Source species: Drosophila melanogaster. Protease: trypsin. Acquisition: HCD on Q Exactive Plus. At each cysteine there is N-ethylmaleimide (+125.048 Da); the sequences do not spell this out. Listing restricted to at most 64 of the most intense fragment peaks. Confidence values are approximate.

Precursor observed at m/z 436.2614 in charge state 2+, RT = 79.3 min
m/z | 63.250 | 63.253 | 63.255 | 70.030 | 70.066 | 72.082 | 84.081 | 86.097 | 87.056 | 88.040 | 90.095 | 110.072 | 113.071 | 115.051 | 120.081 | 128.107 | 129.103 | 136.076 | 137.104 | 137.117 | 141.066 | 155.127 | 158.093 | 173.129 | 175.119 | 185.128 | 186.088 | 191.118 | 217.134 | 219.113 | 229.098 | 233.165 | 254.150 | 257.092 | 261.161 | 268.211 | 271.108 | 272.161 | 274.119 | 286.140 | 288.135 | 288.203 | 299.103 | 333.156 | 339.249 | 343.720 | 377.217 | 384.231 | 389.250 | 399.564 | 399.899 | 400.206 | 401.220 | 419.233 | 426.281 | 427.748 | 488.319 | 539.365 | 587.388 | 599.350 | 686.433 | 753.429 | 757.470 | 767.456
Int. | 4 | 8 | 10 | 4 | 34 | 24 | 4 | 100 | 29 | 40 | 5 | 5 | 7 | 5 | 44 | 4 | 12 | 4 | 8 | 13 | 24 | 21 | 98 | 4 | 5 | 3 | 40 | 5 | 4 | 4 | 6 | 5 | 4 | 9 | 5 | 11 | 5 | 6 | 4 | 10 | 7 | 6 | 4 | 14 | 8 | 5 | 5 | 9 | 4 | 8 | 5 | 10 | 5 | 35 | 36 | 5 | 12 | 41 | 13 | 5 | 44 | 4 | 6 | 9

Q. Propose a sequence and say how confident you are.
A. NAFLSALK[Label:13C(6)15N(2)] [firm, 99%]

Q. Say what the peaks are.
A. 86.097 (immonium L/I), 87.056 (a1), 120.081 (immonium F), 137.117 (y1-H2O), 155.127 (y1), 158.093 (a2), 185.128 (AL internal), 186.088 (b2), 191.118 (AF-CO internal), 219.113 (AF internal), 233.165 (FL-CO internal), 254.150 (LSA-H2O internal), 261.161 (FL internal), 268.211 (y2), 272.161 (LSA internal), 333.156 (b3), 339.249 (y3), 343.720 (y6^2), 426.281 (y4), 427.748 (precursor-NH3^2), 539.365 (y5), 686.433 (y6), 757.470 (y7)

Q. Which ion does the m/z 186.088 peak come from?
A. m/z 186.088 is due to b2, that is, the first 2 residues (NA), charge 1+.

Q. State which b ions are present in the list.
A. b2 and b3.